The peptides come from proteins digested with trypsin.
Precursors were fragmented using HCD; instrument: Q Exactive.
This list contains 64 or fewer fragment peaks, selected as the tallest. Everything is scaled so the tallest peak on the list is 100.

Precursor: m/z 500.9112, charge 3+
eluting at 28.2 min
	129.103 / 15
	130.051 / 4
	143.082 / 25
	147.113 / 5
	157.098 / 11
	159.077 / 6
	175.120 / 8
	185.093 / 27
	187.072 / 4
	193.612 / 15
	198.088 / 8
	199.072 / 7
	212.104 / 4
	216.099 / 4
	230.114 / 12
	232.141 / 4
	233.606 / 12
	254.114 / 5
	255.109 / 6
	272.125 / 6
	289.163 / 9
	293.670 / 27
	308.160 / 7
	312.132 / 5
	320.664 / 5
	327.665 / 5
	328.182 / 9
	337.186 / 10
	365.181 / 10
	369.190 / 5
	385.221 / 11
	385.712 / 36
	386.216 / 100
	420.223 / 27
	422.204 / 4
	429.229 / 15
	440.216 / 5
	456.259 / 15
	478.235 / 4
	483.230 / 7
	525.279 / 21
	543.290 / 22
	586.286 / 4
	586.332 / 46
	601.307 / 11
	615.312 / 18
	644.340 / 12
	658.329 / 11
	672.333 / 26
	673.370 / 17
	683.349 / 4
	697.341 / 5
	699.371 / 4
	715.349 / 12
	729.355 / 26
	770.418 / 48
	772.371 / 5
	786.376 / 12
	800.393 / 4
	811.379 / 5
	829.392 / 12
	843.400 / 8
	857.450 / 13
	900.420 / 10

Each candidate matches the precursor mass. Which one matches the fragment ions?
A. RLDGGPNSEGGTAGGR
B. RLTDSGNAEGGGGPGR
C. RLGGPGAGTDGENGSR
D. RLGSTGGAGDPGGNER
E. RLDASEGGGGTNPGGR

E.

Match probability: 0.99
Fragment annotation: 386.22 y4; 672.33 b6; 729.36 b7; 543.29 b5; 525.28 b5-18; 456.26 b4; 193.61 y4^2; 786.38 b8; 829.39 y10; 644.34 a6; 715.35 y8; 601.31 y6; 658.33 y7; 385.22 b3; 365.18 b7^2; 900.42 b10; 289.16 y3; 843.40 b9; 175.12 y1; 198.09 internal TN-18; 483.23 y5-17; 159.08 internal AS; 327.67 b6-18^2; 369.19 y4-17; 320.66 y7-18^2; 772.37 y9; 697.34 y8-18; 811.38 y10-18; 232.14 y2; 422.20 b9^2; 216.10 internal TN; 212.10 internal NP; 187.07 internal DA